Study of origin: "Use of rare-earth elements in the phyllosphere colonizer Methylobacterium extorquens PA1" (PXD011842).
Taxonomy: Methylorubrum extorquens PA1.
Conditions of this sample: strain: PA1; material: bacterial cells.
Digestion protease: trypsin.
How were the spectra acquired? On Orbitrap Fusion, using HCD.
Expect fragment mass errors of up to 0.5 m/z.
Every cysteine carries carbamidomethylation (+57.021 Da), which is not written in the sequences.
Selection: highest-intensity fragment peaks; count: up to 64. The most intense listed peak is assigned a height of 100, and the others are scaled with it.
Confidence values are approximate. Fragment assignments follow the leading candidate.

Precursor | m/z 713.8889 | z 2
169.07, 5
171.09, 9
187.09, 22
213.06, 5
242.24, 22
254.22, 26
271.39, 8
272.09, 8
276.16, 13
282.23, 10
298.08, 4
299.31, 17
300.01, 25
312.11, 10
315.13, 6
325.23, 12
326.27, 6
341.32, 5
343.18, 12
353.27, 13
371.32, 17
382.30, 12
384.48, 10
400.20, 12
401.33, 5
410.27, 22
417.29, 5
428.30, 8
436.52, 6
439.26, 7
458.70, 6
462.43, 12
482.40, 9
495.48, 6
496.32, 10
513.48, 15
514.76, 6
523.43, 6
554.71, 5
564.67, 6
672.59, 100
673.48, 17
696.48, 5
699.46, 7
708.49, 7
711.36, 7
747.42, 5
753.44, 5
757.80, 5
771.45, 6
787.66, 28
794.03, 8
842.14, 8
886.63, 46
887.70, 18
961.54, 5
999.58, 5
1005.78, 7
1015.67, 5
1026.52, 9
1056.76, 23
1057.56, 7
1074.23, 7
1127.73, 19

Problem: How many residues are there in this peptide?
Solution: It has 13 residues.

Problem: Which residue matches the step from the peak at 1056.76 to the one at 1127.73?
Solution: The residue mass of alanine (A) is 71.04, which matches the gap of 70.97.

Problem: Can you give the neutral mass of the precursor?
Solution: 1425.763 Da, where the mass equals 2 times (m/z − 1.00728).

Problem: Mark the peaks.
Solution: 276.16 y2+, 462.43 y3+, 672.59 y5+, 787.66 y6+, 886.63 y7+, 999.58 y8+, 1056.76 y9+, 1127.73 y10+, 564.67 y10++, 187.09 b2+, 371.32 b4+, 428.30 b5+, 169.07 b2-H2O+, 282.23 b3-H2O+, 353.27 b4-H2O+, 410.27 b5-H2O+, 523.43 b6-H2O+, 272.09 a3+, 343.18 a4+, 400.20 a5+, 673.48 y5+ 13C, 887.70 y7+ 13C, 1057.56 y9+ 13C

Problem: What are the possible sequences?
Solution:
#1 EGIAGIVDPLWTR [confident]

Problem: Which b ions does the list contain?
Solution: b2, b4 and b5.

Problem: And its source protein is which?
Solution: Serine acetyltransferase (BK022_08645, A0A1S1P1W2), residues 14 to 26; number of other genes with the same peptide: 1.

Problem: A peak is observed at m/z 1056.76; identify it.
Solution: At m/z 1056.76: y9+, corresponding to the last 9 residues (GIVDPLWTR), charge 1+.